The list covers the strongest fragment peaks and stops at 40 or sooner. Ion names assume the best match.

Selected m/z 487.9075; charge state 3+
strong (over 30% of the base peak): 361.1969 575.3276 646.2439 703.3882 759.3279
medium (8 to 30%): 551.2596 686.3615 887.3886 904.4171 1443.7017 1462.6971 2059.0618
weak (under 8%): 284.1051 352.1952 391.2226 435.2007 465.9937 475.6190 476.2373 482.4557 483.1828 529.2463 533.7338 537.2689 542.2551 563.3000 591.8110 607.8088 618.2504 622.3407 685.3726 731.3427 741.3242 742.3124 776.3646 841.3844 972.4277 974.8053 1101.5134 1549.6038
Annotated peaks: 361.1969 is y2 +WR, 575.3276 is y3 +K(+86.04), 703.3882 is y4 +Q, 352.1952 is y4 2+, 646.2439 is b5, 759.3279 is b6 +L, 887.3886 is b7 +Q, 1101.5134 is b8 +K(+86.04), 551.2596 is b8 2+, 685.3726 is y4-H2O, 686.3615 is y4-NH3, 741.3242 is b6-H2O, 542.2551 is b8-H2O 2+, 618.2504 is a5, 483.1828 is int. HDTE
Putative IDs:
  YHDTELQK(+86.04)WR (40%)

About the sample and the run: The sample was obtained from Mus musculus. Experimental condition: material: kidney. The peptides come from proteins digested with trypsin. Mass spectrometer used: timsTOF Pro. Fragment peaks have been charge-reduced to 1+ wherever their charge could be determined.